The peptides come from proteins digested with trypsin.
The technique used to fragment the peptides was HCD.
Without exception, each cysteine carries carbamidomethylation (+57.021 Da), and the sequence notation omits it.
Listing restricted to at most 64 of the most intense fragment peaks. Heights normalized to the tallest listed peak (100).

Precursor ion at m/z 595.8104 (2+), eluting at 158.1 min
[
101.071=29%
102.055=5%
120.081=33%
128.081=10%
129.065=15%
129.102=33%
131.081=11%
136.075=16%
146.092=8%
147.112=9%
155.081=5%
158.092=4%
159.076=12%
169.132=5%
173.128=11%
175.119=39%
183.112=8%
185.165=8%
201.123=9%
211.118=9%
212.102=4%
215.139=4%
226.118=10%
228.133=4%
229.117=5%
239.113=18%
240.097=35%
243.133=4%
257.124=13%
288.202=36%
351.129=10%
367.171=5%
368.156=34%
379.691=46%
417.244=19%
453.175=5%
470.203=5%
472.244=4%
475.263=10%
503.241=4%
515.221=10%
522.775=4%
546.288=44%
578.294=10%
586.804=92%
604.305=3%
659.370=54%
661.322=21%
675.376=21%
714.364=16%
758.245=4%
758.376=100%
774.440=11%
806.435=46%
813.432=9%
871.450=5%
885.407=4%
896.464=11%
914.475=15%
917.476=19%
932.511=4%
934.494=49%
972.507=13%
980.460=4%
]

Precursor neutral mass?
First m/z − 1.00728, then × 2: 1189.606 Da.

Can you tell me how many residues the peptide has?
9 amino acid residues.

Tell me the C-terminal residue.
Arginine, symbol R.

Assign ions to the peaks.
175.119 (y1 +R); 288.202 (y2 +L); 417.244 (y3 +E); 546.288 (y4 +E); 659.370 (y5 +L); 806.435 (y6 +F); 934.494 (y7 +Q); 257.124 (b2 +QQ); 158.092 (y1-NH3); 917.476 (y7-NH3); 522.775 (y8-H2O²⁺); 239.113 (b2-H2O); 240.097 (b2-NH3); 367.171 (b3-H2O); 368.156 (b3-NH3); 515.221 (b4-NH3); 885.407 (b7-H2O); 101.071 (a1); 586.804 (precursor-H2O²⁺); 215.139 (LE-CO internal); 243.133 (LE internal); 102.055 (immonium E); 120.081 (immonium F)

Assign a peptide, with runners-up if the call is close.
QQQFLEELR
Confidence: 99%
Competing matches: none

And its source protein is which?
Anoctamin-9 (ANO9, A1A5B4), residues 53 to 61.

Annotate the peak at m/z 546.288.
The ion observed at m/z 546.288 is y4. It represents the last 4 residues (EELR), charge 1+.